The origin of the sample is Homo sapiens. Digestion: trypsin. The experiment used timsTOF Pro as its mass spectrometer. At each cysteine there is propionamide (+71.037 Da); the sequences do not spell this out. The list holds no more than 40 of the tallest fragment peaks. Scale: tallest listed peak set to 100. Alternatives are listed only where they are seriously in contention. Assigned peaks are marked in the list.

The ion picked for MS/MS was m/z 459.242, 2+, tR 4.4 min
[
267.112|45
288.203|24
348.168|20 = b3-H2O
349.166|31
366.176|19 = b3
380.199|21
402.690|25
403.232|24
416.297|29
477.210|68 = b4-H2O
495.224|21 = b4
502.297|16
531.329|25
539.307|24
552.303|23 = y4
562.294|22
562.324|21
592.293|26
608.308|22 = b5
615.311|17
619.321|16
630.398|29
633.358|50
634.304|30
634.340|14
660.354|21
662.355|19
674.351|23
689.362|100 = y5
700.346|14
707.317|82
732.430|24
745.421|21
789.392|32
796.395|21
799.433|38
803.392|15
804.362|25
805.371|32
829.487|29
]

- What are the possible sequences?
  EVHELYK (confidence 90%)